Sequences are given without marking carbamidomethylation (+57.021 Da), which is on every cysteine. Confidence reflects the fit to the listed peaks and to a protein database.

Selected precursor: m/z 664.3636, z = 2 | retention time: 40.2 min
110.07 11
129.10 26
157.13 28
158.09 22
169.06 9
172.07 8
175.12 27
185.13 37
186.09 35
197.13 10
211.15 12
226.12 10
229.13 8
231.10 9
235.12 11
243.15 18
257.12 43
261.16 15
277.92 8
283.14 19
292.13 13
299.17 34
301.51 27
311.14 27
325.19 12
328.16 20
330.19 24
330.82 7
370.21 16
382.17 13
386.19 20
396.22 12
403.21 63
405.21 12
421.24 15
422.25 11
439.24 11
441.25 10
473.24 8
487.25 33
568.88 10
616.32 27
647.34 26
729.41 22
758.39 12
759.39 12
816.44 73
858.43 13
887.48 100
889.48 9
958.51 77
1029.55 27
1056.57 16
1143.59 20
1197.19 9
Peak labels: y1 at 175.12; y3 at 403.21; y5 at 616.32; y6 at 729.41; y7 at 816.44; y8 at 887.48; y9 at 958.51; y10 at 1029.55; y11 at 1143.59; b2 at 185.13; b3 at 299.17; b4 at 370.21; b5 at 441.25; y1-NH3 at 158.09; y3-NH3 at 386.19; a2 at 157.13; internal AN at 186.09; internal VP at 197.13; internal ANA at 257.12; internal ANAA at 328.16
Peptide call: IANAAASLNVPMR
ID confidence: firm, 99%
Calculated mass: 1326.7078 Da
Share of listed intensity explained: 59%
Bond coverage: 9 of 12
Source protein: Low specificity L-threonine aldolase (OGH68_04260, A0ABY6I1B2)
Measured neutral mass: 1326.713 Da
Order not fixed by the main ion series: I1-A2, N9-V10, P11-M12

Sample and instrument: The sample under study is from Streptomyces peucetius subsp. caesius. The digest was prepared with trypsin. Instrument: Q Exactive HF, HCD.